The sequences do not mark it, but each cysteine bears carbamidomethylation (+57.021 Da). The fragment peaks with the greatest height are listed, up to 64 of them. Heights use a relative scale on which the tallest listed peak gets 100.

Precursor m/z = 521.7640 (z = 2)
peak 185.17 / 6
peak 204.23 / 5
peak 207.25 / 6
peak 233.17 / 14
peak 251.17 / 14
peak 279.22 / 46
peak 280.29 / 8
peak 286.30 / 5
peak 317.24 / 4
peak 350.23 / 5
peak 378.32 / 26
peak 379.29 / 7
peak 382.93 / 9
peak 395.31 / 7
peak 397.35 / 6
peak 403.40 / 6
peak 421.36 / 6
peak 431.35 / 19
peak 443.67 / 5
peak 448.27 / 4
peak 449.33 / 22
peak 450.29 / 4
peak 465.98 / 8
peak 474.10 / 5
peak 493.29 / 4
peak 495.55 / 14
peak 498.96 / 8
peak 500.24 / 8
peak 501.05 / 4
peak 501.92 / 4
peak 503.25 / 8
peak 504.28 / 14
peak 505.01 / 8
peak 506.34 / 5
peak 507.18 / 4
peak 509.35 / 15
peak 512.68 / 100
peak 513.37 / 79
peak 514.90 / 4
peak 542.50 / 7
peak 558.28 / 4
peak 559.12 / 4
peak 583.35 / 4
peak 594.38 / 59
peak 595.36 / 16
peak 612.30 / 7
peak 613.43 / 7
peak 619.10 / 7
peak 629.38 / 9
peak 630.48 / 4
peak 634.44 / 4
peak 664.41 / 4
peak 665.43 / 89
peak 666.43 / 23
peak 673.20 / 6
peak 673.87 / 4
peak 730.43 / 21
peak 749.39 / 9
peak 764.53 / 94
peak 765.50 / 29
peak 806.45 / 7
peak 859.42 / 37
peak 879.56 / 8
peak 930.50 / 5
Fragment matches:
204.23  y2 +GK
317.24  y3 +I
431.35  y4 +N
594.38  y5 +Y
665.43  y6 +A
764.53  y7 +V
382.93  y7++
279.22  b2 +YD
378.32  b3 +V
449.33  b4 +A
612.30  b5 +Y
251.17  a2
350.23  a3
512.68  p-H2O++
379.29  b3 iso1
450.29  b4 iso1
595.36  y5 iso1
666.43  y6 iso1
765.50  y7 iso1
Top candidate: YDVAYNIGK
Confidence in the match: confident, 99%
Modified residues: none; Chemical formula: C48H71N11O15; Calculated mass: 1041.5131 Da; Error: +0.3 ppm; Bonds covered: 6 of 8; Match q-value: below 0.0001; Order taken from the database: Y1-D2, G8-K9

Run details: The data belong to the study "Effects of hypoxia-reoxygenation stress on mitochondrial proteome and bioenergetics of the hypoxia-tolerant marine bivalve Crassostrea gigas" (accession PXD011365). Species of origin: Magallana gigas. The sample: material: gill mitochondria; extract: phosphoprotein-enriched mitochondrial proteins. Digested with trypsin. Fragment m/z values are accurate only to about 0.5.